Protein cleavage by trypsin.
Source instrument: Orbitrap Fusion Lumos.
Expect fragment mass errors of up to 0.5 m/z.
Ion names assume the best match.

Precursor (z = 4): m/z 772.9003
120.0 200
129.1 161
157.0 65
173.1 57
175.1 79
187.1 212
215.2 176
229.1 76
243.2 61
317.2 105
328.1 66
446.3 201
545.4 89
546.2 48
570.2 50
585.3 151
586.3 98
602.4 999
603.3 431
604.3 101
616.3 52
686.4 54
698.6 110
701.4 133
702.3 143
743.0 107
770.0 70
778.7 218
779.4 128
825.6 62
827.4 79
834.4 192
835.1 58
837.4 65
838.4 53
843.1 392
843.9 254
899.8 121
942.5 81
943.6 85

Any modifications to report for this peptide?
None.

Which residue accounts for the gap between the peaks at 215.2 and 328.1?
The step is 112.9; leucine or isoleucine (L/I) has residue mass 113.1 and matches it.

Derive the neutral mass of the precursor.
The calculation (m/z − 1.00728) × 4 returns 3087.572 Da.

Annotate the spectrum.
175.1 (y1), 317.2 (y3), 446.3 (y4), 602.4 (y6), 701.4 (y7), 686.4 (y13^2), 743.0 (y14^2), 778.7 (y15^2), 843.1 (y16^2), 899.8 (y17^2), 215.2 (b2), 328.1 (b3), 827.4 (b7), 942.5 (b8), 229.1 (y2-NH3), 187.1 (a2), 545.4 (y5 or b9^2), 585.3 (b5 or y6-NH3), 120.0 (imm. F), 603.3 (y6 M+1)

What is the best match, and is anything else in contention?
{"DVIKEIEDFDSLEALRLEGNTVGVEAAR": "high, 99%"}

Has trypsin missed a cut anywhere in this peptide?
Yes, 2: after K4 and R16.

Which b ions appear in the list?
b2, b3, b7 and b8.

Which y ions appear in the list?
y1, y3, y4, y6, y7, y13, y14, y15, y16 and y17.

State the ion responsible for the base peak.
Ion: y6. m/z: 602.4. Corresponds to the last 6 residues (GVEAAR), charge 1+.